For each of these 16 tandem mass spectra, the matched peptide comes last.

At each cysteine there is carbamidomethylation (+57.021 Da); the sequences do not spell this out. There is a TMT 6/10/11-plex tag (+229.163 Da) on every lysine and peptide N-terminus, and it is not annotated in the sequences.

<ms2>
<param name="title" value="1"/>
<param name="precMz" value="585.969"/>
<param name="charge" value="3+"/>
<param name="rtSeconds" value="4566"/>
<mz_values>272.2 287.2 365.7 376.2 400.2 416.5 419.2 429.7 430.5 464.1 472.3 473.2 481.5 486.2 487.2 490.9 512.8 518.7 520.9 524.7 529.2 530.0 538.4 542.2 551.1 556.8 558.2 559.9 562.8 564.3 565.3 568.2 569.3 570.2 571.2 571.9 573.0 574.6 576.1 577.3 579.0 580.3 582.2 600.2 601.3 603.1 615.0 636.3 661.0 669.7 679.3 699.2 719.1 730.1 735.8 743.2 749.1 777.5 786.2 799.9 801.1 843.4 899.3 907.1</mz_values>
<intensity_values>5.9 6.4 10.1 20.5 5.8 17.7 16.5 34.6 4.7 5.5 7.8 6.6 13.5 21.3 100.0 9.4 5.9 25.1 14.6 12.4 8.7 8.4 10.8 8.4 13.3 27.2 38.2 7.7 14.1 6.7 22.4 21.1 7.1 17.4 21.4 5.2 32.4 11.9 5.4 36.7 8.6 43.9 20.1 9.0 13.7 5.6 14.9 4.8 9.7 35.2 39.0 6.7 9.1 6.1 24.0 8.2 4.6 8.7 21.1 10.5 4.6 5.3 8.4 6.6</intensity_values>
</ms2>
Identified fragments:
y2	272.2
y3	419.2
y4	582.2
b6 2+	481.5
b7 2+	538.4
b9 2+	669.7
b10 2+	743.2
y4-H2O	564.3
y4-NH3	565.3
b6-H2O 2+	472.3
b8-H2O 2+	579.0
precursor-H2O 3+	580.3
Candidate peptides:
#1 TMEQLENVYFPR [highly likely]
Theoretical neutral mass: 1754.8864 Da
Protein: Exocyst complex component 6 (Exoc6, Q8R313)

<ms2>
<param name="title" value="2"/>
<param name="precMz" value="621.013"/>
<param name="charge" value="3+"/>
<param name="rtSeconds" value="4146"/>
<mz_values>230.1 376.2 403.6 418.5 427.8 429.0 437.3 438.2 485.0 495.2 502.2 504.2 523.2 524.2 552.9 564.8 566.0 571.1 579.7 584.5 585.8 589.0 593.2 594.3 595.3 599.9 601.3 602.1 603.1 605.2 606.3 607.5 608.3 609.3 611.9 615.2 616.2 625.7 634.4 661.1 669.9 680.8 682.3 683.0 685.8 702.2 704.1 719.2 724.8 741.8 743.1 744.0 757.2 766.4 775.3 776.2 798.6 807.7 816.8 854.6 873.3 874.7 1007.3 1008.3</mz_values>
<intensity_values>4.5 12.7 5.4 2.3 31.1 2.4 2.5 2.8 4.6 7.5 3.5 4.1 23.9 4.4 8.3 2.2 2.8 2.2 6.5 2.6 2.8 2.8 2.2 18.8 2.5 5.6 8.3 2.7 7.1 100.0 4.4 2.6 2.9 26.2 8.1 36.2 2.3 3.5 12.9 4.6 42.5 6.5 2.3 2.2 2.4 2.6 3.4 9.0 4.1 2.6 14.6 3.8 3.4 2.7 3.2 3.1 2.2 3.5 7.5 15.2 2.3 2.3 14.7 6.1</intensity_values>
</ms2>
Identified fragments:
y1	376.2
y2	523.2
y3	594.3
y4	757.2
y5	854.6
y5 2+	427.8
b5	719.2
b8	1007.3
b9 2+	552.9
b10 2+	634.4
b11 2+	669.9
b12 2+	743.1
precursor-H2O 3+	615.2
y2 M+1	524.2
y3 M+1	595.3
b8 M+1	1008.3
Candidate peptides:
#1 GLYGVSSNPYAFK [almost certain]
Theoretical neutral mass: 1860.0187 Da
Protein: Terminal uridylyltransferase 7 (Tut7, Q5BLK4)

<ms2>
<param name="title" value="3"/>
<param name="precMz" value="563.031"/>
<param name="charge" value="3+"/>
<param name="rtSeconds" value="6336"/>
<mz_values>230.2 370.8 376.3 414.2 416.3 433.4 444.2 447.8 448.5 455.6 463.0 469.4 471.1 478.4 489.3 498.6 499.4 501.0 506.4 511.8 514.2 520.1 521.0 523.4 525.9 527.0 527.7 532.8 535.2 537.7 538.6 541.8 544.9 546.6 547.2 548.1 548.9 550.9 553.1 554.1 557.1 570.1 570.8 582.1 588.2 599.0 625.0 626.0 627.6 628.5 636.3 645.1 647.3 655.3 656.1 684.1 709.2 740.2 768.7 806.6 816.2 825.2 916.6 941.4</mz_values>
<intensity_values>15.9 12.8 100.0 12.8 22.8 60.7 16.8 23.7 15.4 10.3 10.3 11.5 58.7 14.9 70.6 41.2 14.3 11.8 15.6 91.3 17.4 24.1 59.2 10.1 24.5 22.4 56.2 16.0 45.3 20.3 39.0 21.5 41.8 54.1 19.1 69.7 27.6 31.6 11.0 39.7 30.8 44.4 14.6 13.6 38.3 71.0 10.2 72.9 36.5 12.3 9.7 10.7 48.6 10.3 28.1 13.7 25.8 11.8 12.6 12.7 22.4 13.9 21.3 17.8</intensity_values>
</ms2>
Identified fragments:
y1	376.3
y2	433.4
y3	548.1
y4	647.3
b8 2+	521.0
b8-H2O 2+	511.8
precursor-H2O 3+	557.1
Candidate peptides:
#1 LLLGLTSLVDGK [highly likely]
Theoretical neutral mass: 1686.0697 Da
Protein: DENN domain containing 4A (Dennd4a, E9Q8V6)

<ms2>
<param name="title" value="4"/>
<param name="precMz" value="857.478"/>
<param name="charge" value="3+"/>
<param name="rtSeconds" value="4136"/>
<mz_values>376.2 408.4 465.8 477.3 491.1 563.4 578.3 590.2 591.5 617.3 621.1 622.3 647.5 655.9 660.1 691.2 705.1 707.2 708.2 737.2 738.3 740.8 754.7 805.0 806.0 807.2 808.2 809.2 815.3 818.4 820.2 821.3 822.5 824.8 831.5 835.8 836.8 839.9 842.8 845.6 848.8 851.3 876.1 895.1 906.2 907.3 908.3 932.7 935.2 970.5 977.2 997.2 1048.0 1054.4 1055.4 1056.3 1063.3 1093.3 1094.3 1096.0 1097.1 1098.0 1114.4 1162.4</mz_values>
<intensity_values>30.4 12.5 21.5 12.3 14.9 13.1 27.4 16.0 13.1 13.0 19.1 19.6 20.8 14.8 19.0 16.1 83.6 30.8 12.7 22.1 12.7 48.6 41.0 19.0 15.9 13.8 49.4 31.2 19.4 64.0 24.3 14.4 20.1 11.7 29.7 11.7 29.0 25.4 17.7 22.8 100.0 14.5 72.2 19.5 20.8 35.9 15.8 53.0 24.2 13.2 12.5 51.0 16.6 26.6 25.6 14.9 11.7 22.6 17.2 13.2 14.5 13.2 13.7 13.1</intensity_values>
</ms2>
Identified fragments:
y1	376.2
y2	477.3
y3	578.3
y4	707.2
y5	820.2
y6	935.2
y7	1063.3
y8	1162.4
y15 2+	1114.4
b3	815.3
b4 2+	465.8
b5	1093.3
b8 2+	705.1
b9 2+	754.7
b10 2+	818.4
b11 2+	876.1
b12 2+	932.7
b13 2+	997.2
y4 M+1	708.2
y5 M+1	821.3
b5 M+1	1094.3
Candidate peptides:
#1 IKDDYTVDVQDLETTK [almost certain]
Theoretical neutral mass: 2569.4095 Da
Protein: SUN domain-containing ossification factor (Suco, Q8C341)

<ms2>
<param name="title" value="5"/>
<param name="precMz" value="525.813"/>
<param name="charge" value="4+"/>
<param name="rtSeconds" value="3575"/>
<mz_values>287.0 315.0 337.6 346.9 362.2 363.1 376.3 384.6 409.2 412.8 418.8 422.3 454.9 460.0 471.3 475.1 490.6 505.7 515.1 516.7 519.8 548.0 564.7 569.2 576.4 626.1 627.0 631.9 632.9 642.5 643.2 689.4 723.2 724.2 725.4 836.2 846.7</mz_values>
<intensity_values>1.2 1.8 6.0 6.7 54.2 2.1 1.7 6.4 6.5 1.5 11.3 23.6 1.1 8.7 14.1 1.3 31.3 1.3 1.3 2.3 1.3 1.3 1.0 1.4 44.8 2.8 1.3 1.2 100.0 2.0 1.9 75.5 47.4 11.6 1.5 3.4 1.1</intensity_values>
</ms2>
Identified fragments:
y3	409.2
y5	626.1
y6	723.2
y6 2+	362.2
y7	836.2
y7 2+	418.8
b4 2+	471.3
b6 2+	576.4
b7 2+	632.9
b8 2+	689.4
y5 M+1	627.0
y6 M+1	724.2
Candidate peptides:
#1 KAPWPLILPGCPHR [almost certain]
Theoretical neutral mass: 2099.2232 Da
Protein: Lysosomal acid phosphatase (Acp2, P24638)

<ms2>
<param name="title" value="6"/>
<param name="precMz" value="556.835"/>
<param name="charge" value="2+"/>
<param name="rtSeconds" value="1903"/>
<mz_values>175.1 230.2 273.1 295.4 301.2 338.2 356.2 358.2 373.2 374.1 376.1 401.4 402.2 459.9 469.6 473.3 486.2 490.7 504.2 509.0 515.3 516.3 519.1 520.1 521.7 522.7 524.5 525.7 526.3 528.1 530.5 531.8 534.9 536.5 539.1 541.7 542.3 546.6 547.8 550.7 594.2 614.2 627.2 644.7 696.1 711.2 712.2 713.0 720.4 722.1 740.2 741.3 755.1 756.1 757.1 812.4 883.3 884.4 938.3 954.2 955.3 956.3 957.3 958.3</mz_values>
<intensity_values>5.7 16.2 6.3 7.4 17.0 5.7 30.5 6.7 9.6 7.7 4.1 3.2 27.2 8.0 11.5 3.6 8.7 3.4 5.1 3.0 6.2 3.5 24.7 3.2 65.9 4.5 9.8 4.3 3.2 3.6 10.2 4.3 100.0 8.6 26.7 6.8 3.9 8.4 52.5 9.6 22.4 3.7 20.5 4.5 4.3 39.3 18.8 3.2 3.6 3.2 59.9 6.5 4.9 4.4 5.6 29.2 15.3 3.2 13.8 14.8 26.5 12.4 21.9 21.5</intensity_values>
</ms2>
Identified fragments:
y1	175.1
y3	373.2
y4	486.2
y5	614.2
y6	711.2
y6 2+	356.2
y7	812.4
b1	301.2
b2	402.2
b4	627.2
b5	740.2
b7	938.3
a1	273.1
precursor-H2O 2+	547.8
y6 M+1	712.2
b5 M+1	741.3
Candidate peptides:
#1 ATPQLPTR [almost certain]
Theoretical neutral mass: 1111.6552 Da
Protein: AN1-type zinc finger protein 2B (Zfand2b, Q91X58)

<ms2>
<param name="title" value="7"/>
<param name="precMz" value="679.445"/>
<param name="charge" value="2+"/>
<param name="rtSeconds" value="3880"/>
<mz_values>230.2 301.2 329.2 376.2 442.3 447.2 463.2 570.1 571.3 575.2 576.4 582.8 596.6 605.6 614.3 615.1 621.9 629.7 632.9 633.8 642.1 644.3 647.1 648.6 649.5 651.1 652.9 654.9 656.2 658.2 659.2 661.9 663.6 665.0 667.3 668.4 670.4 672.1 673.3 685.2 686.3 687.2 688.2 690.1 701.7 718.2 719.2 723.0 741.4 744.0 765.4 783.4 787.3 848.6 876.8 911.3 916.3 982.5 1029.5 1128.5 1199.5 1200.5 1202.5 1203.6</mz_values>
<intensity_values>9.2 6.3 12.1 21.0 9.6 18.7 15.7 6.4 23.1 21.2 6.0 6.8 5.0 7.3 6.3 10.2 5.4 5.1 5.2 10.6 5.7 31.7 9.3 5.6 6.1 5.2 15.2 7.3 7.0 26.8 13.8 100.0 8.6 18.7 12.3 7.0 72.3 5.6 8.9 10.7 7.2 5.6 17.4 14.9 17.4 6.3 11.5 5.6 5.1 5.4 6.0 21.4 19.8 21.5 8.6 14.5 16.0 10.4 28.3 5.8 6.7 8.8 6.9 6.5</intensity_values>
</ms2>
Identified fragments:
y1	376.2
y2	447.2
y3	575.2
y4	688.2
y5	787.3
y6	916.3
y7	1029.5
b1	329.2
b2	442.3
b3	571.3
b5	783.4
b6	911.3
b7	982.5
b5-H2O	765.4
a1	301.2
y3 M+1	576.4
Candidate peptides:
#1 VIEVLQAK [almost certain]
Theoretical neutral mass: 1356.8746 Da
Protein: Myomegalin (Pde4dip, Q80YT7)

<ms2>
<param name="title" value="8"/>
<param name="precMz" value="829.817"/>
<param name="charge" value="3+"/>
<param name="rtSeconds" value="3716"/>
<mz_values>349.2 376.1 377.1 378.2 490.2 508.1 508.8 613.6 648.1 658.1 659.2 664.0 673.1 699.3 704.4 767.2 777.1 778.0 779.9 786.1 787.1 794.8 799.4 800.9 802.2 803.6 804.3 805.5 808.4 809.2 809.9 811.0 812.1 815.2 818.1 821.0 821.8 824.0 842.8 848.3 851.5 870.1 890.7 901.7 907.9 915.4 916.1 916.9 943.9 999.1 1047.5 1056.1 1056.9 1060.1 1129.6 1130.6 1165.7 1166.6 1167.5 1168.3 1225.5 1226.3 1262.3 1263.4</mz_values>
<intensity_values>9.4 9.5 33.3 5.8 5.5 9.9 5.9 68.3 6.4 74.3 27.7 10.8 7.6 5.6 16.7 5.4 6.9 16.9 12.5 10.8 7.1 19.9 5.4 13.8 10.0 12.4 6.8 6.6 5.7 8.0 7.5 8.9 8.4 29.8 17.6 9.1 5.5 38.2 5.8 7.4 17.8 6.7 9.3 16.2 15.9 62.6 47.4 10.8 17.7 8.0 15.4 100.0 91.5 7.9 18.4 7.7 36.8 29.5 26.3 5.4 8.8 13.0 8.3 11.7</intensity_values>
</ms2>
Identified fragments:
y1	376.1
y2	490.2
y4	658.1
y7 2+	613.6
y8 2+	664.0
y10 2+	800.9
y11 2+	851.5
y12 2+	907.9
y13 2+	943.9
y15 2+	1056.1
b1	377.1
b7	1047.5
b12 2+	915.4
a1	349.2
precursor-H2O 3+	824.0
b1 M+1	378.2
y4 M+1	659.2
Candidate peptides:
#1 FPQALTCNTPLKPANK [almost certain]
Theoretical neutral mass: 2486.4288 Da
Protein: Inner nuclear membrane protein Man1 (Lemd3, Q9WU40)

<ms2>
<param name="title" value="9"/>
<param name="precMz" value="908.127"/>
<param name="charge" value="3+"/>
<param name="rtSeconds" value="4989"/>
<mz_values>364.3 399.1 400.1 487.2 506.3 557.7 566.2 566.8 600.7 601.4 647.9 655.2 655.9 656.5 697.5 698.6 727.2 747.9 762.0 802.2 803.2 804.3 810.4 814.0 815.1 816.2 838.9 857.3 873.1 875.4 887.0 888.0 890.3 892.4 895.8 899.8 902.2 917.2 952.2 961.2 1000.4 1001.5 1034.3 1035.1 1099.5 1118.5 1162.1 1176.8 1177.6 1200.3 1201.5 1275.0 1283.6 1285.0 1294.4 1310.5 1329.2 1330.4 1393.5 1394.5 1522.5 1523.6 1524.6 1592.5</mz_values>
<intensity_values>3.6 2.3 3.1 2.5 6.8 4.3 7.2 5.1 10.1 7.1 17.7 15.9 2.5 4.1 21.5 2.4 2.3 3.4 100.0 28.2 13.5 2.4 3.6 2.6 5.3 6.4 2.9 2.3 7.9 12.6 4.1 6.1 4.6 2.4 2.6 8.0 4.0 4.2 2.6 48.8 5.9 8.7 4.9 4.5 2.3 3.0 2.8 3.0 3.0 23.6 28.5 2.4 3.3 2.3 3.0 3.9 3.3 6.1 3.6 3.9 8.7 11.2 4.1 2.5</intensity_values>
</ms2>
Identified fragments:
y3	400.1
y4	487.2
y6	655.2
y7	802.2
y8	917.2
y11	1200.3
y11 2+	600.7
b4	727.2
b7 2+	566.2
b8	1294.4
b8 2+	647.9
b9	1393.5
b9 2+	697.5
b10	1522.5
b10 2+	762.0
b11 2+	810.4
b12 2+	838.9
b14 2+	961.2
b15 2+	1034.3
b17 2+	1118.5
b18 2+	1162.1
b5-NH3	857.3
b19-H2O 2+	1201.5
y7 M+1	803.2
b9 M+1	1394.5
Candidate peptides:
#1 LIRDFQEYVEPGEDFPASPQR [almost certain]
Theoretical neutral mass: 2721.3601 Da
Protein: Cytoplasmic dynein 1 light intermediate chain 1 (Dync1li1, Q8R1Q8)

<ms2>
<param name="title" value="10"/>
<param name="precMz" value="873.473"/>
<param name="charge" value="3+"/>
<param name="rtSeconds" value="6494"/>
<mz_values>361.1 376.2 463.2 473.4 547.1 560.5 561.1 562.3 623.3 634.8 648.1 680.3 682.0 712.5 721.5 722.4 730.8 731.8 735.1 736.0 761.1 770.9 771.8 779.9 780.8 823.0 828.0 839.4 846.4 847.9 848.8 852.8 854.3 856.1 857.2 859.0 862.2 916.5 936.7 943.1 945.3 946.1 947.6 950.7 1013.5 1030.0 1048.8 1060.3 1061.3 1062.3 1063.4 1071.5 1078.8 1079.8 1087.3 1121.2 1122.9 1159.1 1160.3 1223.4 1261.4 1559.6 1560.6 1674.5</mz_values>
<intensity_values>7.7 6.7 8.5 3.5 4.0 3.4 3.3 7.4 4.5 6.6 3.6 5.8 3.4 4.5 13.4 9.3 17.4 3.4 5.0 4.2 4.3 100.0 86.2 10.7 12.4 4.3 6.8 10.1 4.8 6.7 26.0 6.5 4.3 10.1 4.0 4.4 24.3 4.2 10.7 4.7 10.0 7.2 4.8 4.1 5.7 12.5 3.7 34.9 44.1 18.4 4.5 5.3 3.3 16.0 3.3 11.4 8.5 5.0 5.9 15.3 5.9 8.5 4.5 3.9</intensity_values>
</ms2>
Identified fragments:
y2	361.1
y4	547.1
y5	648.1
y6	735.1
y8	945.3
y9	1060.3
b6	856.1
b11 2+	730.8
b12 2+	779.9
b18 2+	1079.8
b11-H2O 2+	721.5
b12-H2O 2+	770.9
b6 M+1	857.2
y8 M+1	946.1
Candidate peptides:
#1 ELLASLTQCLTVDPLSTSVWR [highly likely]
Theoretical neutral mass: 2617.3988 Da
Protein: Transmembrane protein 214 (Tmem214, Q8BM55)

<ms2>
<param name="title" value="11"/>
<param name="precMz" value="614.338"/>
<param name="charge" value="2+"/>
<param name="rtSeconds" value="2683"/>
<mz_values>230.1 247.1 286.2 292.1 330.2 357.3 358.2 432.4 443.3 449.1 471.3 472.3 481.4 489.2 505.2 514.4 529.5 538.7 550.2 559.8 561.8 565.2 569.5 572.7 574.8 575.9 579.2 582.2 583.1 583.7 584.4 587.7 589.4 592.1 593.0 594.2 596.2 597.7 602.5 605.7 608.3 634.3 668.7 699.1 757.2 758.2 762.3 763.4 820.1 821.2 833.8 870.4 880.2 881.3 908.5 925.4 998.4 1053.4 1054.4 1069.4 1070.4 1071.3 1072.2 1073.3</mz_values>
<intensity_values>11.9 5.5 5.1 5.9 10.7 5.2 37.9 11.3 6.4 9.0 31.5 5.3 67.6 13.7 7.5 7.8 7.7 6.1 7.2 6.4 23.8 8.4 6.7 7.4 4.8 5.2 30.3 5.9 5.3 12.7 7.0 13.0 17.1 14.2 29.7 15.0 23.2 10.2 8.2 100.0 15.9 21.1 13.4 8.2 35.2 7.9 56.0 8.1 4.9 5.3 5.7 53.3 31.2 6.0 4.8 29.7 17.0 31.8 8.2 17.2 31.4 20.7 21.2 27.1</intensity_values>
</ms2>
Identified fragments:
y4	594.2
y5	757.2
y6	870.4
b1	358.2
b2	471.3
b3	634.3
b4	762.3
b5	925.4
b6	1053.4
y3-NH3	449.1
b5-NH3	908.5
a1	330.2
a2	443.3
precursor-H2O 2+	605.7
b2 M+1	472.3
y5 M+1	758.2
b4 M+1	763.4
b6 M+1	1054.4
Candidate peptides:
#1 QLYQYQR [almost certain]
Theoretical neutral mass: 1226.6611 Da
Protein: Integrator complex subunit 1 (Ints1, Q6P4S8)

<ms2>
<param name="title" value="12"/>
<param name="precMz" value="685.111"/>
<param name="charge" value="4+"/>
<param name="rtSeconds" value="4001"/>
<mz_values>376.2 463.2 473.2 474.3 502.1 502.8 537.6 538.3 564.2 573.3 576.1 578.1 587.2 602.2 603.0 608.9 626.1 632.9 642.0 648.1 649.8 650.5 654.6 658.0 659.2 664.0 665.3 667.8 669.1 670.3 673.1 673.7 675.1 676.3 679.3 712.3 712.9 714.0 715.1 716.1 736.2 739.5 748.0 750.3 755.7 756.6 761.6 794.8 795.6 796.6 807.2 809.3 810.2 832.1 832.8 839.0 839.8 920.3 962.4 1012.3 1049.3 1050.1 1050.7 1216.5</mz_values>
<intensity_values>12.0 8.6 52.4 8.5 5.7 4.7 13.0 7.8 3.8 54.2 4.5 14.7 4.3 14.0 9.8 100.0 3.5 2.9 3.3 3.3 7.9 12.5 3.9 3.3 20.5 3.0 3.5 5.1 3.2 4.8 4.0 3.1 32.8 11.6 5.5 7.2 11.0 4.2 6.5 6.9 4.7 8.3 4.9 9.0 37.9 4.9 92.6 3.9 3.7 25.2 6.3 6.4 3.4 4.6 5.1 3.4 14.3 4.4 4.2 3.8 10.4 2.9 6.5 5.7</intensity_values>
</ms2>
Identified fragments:
y1	376.2
y2	473.2
y3	602.2
y11 2+	712.9
y12 2+	761.6
b8 2+	537.6
b9 2+	573.3
b10	1216.5
b10 2+	608.9
b17 2+	962.4
y13 2+ or y5-H2O	796.6
y2 M+1	474.3
Candidate peptides:
#1 DPSCGQEAAAPSGPQLQVLEPK [highly likely]
Theoretical neutral mass: 2736.4158 Da
Protein: Apoptotic chromatin condensation inducer in the nucleus (Acin1, Q9JIX8)

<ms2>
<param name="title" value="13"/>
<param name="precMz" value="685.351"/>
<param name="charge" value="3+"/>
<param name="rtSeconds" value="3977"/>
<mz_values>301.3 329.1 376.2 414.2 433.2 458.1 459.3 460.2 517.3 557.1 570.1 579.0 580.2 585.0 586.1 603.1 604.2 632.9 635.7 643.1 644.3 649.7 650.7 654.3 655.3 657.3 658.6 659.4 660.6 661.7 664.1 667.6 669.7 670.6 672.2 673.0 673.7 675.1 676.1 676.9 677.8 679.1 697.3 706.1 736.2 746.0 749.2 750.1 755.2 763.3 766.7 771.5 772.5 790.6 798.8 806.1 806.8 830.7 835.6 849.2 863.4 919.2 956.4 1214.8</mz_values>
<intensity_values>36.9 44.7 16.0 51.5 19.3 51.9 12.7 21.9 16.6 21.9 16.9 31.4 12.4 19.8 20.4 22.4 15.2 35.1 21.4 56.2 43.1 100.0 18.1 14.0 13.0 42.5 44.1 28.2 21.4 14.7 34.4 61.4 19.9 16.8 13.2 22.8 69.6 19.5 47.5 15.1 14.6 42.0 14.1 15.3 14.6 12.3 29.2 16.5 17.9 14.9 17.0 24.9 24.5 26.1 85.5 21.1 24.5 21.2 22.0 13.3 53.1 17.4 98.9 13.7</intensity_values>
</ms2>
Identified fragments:
y3	329.1
y4	458.1
y5	557.1
y7	849.2
b1	301.3
b4	643.1
b12 2+	798.8
b13 2+	863.4
y4 M+1	459.3
Candidate peptides:
#1 ATLQYLNGDYEVEPGR [highly likely]
Theoretical neutral mass: 2053.0319 Da
Protein: Adenylate cyclase type 6 (Adcy6, Q01341)

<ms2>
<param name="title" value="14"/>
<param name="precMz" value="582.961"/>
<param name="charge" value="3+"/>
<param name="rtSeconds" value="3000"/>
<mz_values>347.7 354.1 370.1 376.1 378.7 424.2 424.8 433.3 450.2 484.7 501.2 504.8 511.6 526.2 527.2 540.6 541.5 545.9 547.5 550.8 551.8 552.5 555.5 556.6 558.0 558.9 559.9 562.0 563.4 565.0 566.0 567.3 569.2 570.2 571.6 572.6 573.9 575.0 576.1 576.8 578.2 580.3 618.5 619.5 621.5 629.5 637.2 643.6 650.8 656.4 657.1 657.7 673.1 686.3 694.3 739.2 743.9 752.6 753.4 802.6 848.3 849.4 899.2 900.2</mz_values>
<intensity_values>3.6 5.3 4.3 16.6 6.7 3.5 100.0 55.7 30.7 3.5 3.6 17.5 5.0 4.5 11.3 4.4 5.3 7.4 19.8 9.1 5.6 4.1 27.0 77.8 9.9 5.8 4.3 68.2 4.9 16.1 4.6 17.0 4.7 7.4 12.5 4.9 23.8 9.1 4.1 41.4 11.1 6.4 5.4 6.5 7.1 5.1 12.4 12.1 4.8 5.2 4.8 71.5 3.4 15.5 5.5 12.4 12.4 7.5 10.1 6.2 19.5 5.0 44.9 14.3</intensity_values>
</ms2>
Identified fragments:
y2	433.3
y3	580.3
y4	637.2
y5	694.3
y7	848.3
y7 2+	424.8
y8 2+	504.8
b4	739.2
b5	899.2
b5 2+	450.2
b7 2+	527.2
b8 2+	555.5
b10 2+	657.7
b11 2+	686.3
y1 or y6 2+	376.1
precursor-H2O 3+	576.8
y7 M+1	849.4
b5 M+1	900.2
Candidate peptides:
#1 YSCVCPGGGFGK [almost certain]
Theoretical neutral mass: 1745.8635 Da
Protein: FAT atypical cadherin 1 (Fat1, A0A1L1SQU7)

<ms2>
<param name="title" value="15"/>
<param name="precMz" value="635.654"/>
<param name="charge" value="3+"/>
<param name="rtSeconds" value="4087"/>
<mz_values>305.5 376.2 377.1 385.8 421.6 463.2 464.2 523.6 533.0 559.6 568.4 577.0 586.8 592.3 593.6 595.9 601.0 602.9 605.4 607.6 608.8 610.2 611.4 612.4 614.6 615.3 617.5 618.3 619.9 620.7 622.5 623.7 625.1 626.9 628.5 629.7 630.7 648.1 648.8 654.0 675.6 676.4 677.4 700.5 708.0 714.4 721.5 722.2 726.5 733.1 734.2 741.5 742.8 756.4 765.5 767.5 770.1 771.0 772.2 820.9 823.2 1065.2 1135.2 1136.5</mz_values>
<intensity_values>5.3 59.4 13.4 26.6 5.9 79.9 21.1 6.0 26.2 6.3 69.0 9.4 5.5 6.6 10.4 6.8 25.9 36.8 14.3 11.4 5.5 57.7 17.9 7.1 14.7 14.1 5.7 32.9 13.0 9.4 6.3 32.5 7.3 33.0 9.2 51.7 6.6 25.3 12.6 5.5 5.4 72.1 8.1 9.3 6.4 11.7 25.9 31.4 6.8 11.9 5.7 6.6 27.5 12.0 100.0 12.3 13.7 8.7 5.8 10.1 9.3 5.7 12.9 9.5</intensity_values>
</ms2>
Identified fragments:
y1	376.2
y2	463.2
y3	610.2
y3 2+	305.5
y4	770.1
y4 2+	385.8
y8 2+	586.8
b3	605.4
b7 2+	533.0
b8 2+	568.4
b9 2+	648.1
b10 2+	722.2
b11 2+	765.5
y3-H2O	592.3
b7-H2O 2+	523.6
b11-H2O 2+	756.4
precursor-H2O 3+	629.7
y1 M+1	377.1
y4 M+1	771.0
Candidate peptides:
#1 DFLQSDEACFSK [almost certain]
Theoretical neutral mass: 1903.9392 Da
Protein: E3 ubiquitin-protein ligase ZNF598 (Znf598, Q80YR4)

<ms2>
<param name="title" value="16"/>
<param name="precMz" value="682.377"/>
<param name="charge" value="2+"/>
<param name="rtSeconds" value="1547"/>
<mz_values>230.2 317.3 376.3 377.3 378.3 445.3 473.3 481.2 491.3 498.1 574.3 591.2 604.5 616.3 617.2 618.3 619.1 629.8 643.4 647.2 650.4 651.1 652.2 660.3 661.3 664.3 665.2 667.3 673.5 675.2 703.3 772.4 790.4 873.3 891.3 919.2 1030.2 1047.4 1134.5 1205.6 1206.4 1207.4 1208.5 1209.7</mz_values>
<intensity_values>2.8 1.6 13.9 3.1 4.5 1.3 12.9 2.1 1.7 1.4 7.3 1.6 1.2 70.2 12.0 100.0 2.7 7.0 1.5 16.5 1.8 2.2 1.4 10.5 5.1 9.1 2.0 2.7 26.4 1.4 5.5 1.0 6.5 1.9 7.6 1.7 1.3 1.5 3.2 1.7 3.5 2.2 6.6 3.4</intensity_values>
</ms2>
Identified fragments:
y1	376.3
y2	473.3
b4	703.3
b6	891.3
precursor-H2O 2+	673.5
y1 M+1	377.3
Candidate peptides:
#1 SQEESTPK [almost certain]
Theoretical neutral mass: 1362.7397 Da
Protein: Tetratricopeptide repeat protein 28 (Ttc28, Q80XJ3)

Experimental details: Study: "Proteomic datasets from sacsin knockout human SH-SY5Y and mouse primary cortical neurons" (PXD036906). Organism: Mus musculus. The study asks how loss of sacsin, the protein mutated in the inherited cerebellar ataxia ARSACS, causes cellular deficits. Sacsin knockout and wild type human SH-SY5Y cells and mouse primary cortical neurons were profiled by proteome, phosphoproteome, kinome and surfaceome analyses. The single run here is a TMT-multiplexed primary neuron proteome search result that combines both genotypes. For digestion, trypsin was used. Fragmentation technique: CID. Fragment masses are of low resolution, good to about 0.5 m/z.